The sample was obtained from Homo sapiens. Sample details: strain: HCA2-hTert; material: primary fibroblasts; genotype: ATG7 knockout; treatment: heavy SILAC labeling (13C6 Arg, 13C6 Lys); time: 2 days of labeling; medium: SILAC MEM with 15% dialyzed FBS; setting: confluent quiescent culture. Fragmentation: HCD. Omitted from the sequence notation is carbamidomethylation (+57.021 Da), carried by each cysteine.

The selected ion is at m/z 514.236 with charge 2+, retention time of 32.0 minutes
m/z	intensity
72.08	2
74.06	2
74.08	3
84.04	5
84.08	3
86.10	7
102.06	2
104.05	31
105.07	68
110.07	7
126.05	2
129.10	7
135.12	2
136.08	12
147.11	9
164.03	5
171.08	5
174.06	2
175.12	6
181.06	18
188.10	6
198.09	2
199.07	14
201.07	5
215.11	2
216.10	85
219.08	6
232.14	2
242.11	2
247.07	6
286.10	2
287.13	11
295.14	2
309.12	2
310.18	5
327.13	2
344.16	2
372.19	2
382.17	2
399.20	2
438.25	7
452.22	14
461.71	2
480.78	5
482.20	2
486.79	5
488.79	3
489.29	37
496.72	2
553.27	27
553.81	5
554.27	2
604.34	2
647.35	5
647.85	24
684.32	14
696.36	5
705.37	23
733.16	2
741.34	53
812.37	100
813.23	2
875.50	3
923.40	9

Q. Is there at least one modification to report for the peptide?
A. Nope.

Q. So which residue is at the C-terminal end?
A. Arginine (R)

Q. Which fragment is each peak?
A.
y1 +R	175.12
y2 +G	232.14
y4 +GY	452.22
y5 +T	553.27
y6 +M	684.32
y7 +G	741.34
y8 +A	812.37
b2 +SQ	216.10
b3 +A	287.13
b4 +G	344.16
y2-17	215.11
y9-17	923.40
y9-18^2	461.71
b2-18	198.09
b2-17	199.07
b4-17	327.13
a2	188.10
immonium T	74.06
immonium Q-17	84.04
immonium M	104.05
immonium Y	136.08

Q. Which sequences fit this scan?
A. SQAGMTGYGR
Probability correct: 0.99

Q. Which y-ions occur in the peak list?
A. y1, y2, y4, y5, y6, y7 and y8.